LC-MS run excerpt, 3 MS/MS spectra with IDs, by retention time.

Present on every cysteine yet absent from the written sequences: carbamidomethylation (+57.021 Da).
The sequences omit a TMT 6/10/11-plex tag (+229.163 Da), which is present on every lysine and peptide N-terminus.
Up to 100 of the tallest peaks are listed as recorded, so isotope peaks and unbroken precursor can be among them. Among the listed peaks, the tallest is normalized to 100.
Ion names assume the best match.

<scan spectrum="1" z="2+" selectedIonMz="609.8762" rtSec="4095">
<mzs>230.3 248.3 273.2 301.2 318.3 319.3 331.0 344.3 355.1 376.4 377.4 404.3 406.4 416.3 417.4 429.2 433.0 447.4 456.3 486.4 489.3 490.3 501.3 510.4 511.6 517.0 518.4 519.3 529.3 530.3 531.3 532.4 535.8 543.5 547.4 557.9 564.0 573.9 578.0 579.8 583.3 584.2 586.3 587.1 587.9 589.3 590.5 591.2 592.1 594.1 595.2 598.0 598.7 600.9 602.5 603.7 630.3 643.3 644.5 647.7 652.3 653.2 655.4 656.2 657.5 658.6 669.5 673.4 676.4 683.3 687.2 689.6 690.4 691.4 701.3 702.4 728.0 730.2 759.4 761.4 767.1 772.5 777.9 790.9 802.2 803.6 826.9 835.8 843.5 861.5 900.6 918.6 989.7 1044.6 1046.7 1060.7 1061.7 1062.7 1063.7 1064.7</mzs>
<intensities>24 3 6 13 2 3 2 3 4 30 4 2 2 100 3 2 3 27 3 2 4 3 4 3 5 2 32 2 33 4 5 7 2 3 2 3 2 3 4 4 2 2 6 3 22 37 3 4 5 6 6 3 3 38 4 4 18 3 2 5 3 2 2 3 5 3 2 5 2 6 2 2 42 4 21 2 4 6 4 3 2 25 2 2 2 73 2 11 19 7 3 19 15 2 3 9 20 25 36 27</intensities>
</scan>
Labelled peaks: [(376.4, "y1 +K"), (447.4, "y2 +A"), (518.4, "y3 +A"), (589.3, "y4 +A"), (690.4, "y5 +T"), (803.6, "y6 +I"), (918.6, "y7 +D"), (301.2, "b1 +A"), (416.3, "b2 +D"), (529.3, "b3 +I"), (630.3, "b4 +T"), (772.5, "b6 +AA"), (843.5, "b7 +A"), (900.6, "y7-H2O"), (683.3, "b5-H2O"), (273.2, "a1"), (600.9, "prec-H2O++"), (377.4, "y1 M+1"), (417.4, "b2 M+1"), (519.3, "y3 M+1"), (530.3, "b3 M+1"), (590.5, "y4 M+1"), (691.4, "y5 M+1")]
Best candidate: ADITAAAK
Confidence: very strong, 99%
PTMs: only the fixed ones
Elemental formula: C48[13C]8H97N11[15N]2O16
Bonds covered: 7 of 7
From protein: Uncharacterized protein (PAPYR_1529, A0ABQ8UYL8)
Residues whose order the peaks leave open: none

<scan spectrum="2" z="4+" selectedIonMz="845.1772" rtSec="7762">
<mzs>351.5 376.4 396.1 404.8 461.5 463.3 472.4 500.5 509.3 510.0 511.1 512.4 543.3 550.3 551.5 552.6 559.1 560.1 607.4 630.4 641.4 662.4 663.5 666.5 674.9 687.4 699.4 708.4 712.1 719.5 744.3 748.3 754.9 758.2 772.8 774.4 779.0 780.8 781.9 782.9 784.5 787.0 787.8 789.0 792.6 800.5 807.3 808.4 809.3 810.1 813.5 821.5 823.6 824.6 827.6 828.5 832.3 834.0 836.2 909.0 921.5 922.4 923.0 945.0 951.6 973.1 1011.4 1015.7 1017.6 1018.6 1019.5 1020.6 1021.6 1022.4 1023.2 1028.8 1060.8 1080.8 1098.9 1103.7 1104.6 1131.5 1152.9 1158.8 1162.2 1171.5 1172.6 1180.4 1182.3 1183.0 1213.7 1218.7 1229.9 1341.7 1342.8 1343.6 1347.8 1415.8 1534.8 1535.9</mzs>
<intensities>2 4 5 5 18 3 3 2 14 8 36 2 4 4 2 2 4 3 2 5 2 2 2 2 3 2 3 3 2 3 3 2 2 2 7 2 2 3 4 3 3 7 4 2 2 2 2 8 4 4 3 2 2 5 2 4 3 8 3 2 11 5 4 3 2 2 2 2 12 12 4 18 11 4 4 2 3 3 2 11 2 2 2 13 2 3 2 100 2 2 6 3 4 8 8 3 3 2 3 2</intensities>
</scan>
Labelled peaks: [(376.4, "y1 +K"), (463.3, "y2 +S"), (550.3, "y3 +S"), (1017.6, "y7"), (509.3, "y7++"), (1347.8, "y10 +CGI"), (808.4, "b6"), (921.5, "b7 +I"), (1020.6, "b8 +V"), (511.1, "b8++"), (1218.7, "b10 +PT"), (551.5, "y3 M+1"), (809.3, "b6 M+1"), (922.4, "b7 M+1"), (1021.6, "b8 M+1")]
Best candidate: SMSTTAIVPTPDGEDAVECGIPEQLSSK
Confidence: strong, 90%
PTMs: only the fixed ones
Elemental formula: C137[13C]8H239N33[15N]2O52S2
Bonds covered: 9 of 27
From protein: Adenylyl cyclase-associated protein (PAPYR_7821, A0ABQ8UH99)
Residues whose order the peaks leave open: S1-A6, P9-T10, P11-E18, C19-I21, P22-L25

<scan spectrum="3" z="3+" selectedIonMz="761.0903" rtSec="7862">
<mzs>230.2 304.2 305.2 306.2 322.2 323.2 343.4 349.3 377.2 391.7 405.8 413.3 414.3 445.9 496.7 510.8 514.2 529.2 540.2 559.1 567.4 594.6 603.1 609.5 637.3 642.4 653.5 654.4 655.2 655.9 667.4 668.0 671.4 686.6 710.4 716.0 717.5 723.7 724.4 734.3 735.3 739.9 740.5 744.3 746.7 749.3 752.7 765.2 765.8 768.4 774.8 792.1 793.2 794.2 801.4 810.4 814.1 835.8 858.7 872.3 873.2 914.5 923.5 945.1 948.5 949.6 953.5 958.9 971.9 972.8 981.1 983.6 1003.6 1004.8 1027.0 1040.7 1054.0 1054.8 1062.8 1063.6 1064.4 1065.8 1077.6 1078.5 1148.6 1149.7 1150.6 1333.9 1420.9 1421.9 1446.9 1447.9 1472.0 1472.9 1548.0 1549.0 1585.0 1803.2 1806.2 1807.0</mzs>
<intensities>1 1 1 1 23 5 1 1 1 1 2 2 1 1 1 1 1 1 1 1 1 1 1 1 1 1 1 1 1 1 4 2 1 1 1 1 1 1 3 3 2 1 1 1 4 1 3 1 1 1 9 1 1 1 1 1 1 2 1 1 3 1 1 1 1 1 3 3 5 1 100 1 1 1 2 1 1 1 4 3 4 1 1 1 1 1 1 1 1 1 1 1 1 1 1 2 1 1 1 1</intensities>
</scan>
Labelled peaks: [(322.2, "y2 +FR"), (734.3, "y6"), (667.4, "b10++"), (724.4, "b11++ +L"), (774.8, "b12++ +T"), (971.9, "b16-H2O++")]
Best candidate: FYGGRPILAELTPVTDFR
Confidence: strong, 90%
PTMs: only the fixed ones
Elemental formula: C104[13C]4H166N25[15N]O28
Bonds covered: 4 of 17
From protein: Splicing factor U2af 38 kDa subunit (PAPYR_5106, A0ABQ8UJR6)
Residues whose order the peaks leave open: F1-E10, P13-D16, F17-R18

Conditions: Organism: Paratrimastix pyriformis. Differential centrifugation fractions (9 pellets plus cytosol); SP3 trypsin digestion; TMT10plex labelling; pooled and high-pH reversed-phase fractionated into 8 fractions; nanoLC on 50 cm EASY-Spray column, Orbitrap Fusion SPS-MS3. Conditions of this sample: material: cells; tmt channels: differential centrifugation subcellular fractions (LOPIT). The digest was prepared with trypsin. The measurements used Orbitrap Fusion as the mass spectrometer and CID for fragmentation. Expect fragment mass errors of up to 0.5 m/z.